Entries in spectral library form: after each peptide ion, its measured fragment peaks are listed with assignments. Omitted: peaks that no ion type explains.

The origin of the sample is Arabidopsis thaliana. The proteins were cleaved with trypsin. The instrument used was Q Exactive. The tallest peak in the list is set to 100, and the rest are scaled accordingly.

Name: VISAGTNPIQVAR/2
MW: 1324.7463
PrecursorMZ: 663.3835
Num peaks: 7
473.286 6 y4
683.422 38 y6
797.467 14 y7
898.513 5 y8
955.533 33 y9
1026.571 17 y10
1113.603 100 y11
Estimated probability: 0.99

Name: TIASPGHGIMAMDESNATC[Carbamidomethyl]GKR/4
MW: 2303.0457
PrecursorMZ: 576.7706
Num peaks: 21
520.277 36 y4
593.269 34 y16(3+)
621.318 65 y5
634.775 24 y11(2+)
644.627 100 y18(3+)
664.334 20 b7
692.356 50 y6
697.319 20 y20(3+)
735.819 20 y13(2+)
789.366 11 y7-17
806.396 49 y7
820.864 31 y15(2+)
876.403 22 y8-17
889.391 22 y16(2+)
893.431 54 y8
917.906 20 y17(2+)
966.421 20 y18(2+)
1004.458 21 y9-18
1022.475 20 y9
1137.503 48 y10
1268.538 22 y11
Estimated probability: 0.99

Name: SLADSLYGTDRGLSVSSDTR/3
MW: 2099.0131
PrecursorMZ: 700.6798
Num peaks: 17
539.286 6 y10(2+)
565.257 2 y5
647.323 2 y12(2+)
664.329 1 y6
675.837 20 y13(2+)
748.861 2 y14-17(2+)
751.365 4 y7
757.363 43 y14(2+)
813.904 14 y15(2+)
848.420 2 y16-18(2+)
857.424 36 y16(2+)
905.928 4 y17-18(2+)
914.940 40 y17(2+)
921.469 4 y9
941.454 10 y18-18(2+)
950.460 100 y18(2+)
1333.649 3 y13-17
Estimated probability: 0.99

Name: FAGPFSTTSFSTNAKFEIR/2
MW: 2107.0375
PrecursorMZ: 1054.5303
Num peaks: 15
417.246 7 y3
564.319 11 y4
794.897 8 y14(2+)
916.964 23 y16(2+)
936.975 9 y17-17(2+)
945.475 45 y17(2+)
961.506 6 y8-17
978.546 9 y8
1045.535 17 prec-18(2+)
1065.582 48 y9
1212.638 56 y10
1299.666 83 y11
1400.717 88 y12
1501.769 76 y13
1588.812 100 y14
Estimated probability: 0.99

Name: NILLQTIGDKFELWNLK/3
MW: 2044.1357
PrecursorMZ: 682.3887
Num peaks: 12
560.320 11 y4
732.404 29 y12(2+)
787.924 23 y13-17(2+)
796.428 40 y13(2+)
802.450 10 y6
852.968 64 y14(2+)
901.007 10 y15-17(2+)
909.514 100 y15(2+)
932.478 12 y7-17
949.517 17 y7
1249.668 65 y10
1463.795 37 y12
Estimated probability: 0.99